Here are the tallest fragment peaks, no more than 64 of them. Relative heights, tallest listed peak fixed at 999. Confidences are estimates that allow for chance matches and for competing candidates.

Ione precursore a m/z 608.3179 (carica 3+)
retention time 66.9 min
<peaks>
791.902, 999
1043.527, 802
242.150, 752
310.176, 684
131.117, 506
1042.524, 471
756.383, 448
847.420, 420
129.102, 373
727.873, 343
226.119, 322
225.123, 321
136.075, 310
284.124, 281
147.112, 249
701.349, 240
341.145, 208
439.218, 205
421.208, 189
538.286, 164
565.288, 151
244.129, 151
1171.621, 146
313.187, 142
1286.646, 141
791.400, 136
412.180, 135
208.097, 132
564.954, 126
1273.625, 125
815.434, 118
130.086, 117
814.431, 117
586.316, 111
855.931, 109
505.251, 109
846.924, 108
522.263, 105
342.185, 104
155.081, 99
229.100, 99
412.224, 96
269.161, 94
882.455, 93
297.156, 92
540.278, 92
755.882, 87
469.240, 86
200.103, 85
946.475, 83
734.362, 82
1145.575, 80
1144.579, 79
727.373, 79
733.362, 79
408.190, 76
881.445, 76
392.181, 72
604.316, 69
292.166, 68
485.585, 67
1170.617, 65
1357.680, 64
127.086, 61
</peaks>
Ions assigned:
242.150	b2
310.176	y2
1042.524	y8
129.102	y1-H2O
226.119	internal-AGP
225.123	b2-NH3
136.075	imm. Y
284.124	internal-PAD
147.112	y1
701.349	y5
341.145	internal-GPAD
439.218	y3
421.208	y3-H2O
538.286	y4
313.187	b3
791.400	y14++
815.434	y6 iso1
130.086	y1-NH3
814.431	y6
846.924	y15-NH3++
342.185	internal-PMI
297.156	internal-AGPA
755.882	y13++
727.373	y12++
733.362	internal-PMIYVE
392.181	internal-YVE
604.316	internal-PMIYV
292.166	y2-H2O
1170.617	y9
First choice: IQAGPADKPMIYVEYK
Probability correct: 99%
Modified residues: none | Chemical formula: C84H131N19O24S | Mass error: -0.9 ppm | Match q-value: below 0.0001

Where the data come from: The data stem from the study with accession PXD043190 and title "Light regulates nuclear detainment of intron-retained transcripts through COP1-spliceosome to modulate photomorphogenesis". Sample origin: Arabidopsis thaliana. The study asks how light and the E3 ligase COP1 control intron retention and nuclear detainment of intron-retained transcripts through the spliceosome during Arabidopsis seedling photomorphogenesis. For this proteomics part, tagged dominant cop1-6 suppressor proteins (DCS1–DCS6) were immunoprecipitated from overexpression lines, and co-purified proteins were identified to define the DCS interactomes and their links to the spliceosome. Sample details: genotype: DCS2 overexpression (YFP tag); treatment: immunoprecipitation bait DCS2 (YFP tag). Enzymatic digestion was performed using trypsin. Fragmentation was carried out by HCD, with Orbitrap Fusion as the instrument.